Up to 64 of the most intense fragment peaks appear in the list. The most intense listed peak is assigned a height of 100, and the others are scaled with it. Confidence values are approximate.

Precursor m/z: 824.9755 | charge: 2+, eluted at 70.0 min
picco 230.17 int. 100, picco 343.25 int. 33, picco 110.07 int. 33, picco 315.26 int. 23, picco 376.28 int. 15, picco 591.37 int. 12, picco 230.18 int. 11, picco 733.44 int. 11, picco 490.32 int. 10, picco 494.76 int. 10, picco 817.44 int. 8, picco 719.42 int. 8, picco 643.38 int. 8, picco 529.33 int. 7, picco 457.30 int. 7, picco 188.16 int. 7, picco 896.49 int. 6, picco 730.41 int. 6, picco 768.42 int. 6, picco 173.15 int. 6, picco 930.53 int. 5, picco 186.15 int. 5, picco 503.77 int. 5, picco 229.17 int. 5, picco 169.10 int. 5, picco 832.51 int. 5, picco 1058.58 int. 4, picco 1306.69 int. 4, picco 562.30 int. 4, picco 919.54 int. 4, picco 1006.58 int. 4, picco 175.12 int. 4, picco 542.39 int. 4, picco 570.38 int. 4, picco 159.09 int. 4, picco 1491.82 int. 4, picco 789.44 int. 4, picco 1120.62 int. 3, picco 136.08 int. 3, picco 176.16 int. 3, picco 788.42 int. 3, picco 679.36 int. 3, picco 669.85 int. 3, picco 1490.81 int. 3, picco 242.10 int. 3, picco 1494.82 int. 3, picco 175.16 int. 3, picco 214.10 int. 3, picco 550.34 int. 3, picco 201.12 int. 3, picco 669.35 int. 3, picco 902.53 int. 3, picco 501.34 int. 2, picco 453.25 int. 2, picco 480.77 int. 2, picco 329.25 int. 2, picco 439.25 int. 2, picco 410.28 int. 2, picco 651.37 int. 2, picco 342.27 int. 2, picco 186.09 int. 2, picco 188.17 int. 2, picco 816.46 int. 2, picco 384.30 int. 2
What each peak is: 159.09: imm(W), 230.17: intact tag, 315.26: a1, 343.25: b1, 376.28: y1, 490.32: y2, 501.34: a2, 529.33: b2, 591.37: y3, 643.38: b3, 719.42: y4, 730.41: b4, 789.44: a5, 816.46: precursor-17^2, 817.44: b5, 832.51: y5, 902.53: a6, 919.54: y6, 930.53: b6, 1006.58: y7, 1058.58: b7, 1120.62: y8, 1306.69: y9
Candidate: (tmt)-IWNSSLQTNK(tmt)
ID confidence: very high
Modifications: a TMT 6/10/11-plex tag on the N-terminus and a TMT 6/10/11-plex tag on K10; Chemical formula: C68[13C]8H123N17[15N]2O21; Theoretical neutral mass: 1647.9350 Da; Source protein: Carnitine O-acetyltransferase (CRAT, P43155); Residues: 236-245; Taxon: Homo sapiens; Order not shown by the fragments: none

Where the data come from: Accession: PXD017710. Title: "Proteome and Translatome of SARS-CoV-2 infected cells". The specimen is from Homo sapiens. The sample: run type: fraction series; material: cells; fraction: 7. Digestion protease: trypsin. Run on Q Exactive HF, fragmented with HCD.